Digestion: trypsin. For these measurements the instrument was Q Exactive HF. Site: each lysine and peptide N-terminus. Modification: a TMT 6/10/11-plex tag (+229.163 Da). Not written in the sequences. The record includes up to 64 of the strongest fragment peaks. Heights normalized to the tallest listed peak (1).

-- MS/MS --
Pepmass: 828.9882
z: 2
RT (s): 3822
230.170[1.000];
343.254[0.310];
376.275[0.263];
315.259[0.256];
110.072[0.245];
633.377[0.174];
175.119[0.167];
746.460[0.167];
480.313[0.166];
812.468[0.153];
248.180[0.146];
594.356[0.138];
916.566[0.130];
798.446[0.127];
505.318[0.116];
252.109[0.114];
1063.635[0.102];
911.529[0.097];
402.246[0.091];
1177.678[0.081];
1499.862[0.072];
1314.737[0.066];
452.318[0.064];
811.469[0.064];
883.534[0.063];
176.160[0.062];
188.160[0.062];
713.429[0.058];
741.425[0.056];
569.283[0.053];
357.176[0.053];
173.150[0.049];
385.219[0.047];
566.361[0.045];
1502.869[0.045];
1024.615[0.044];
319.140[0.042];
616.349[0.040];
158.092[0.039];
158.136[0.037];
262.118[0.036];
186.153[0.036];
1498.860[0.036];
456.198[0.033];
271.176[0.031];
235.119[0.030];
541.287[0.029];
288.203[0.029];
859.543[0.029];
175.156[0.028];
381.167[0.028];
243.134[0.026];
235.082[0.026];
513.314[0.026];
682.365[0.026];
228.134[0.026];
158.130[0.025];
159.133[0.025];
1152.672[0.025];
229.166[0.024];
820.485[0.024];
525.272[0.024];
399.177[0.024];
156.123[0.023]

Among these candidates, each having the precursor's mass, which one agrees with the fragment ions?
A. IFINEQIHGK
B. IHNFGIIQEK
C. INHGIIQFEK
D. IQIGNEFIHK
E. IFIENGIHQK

B
b and y ions that find a matching peak: 3 for A, 17 for B, 7 for C, 3 for D and 3 for E.

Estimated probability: 99%
Matched peaks:
230.17: tag ion
343.25: b1
376.28: y1
315.26: a1
110.07: H immonium
633.38: y3
746.46: y4
480.31: b2
594.36: b3
916.57: y6
798.45: b5
505.32: y2
252.11: internal HN
1063.64: y7
911.53: b6
1177.68: y8
1314.74: y9
452.32: a2
883.53: a6
713.43: a4
741.43: b4
566.36: a3
1024.62: b7
319.14: internal NFG
616.35: y3-NH3
262.12: internal NF
456.20: internal HNFG
859.54: y5
1152.67: b8
820.49: precursor-NH3++
399.18: internal HNF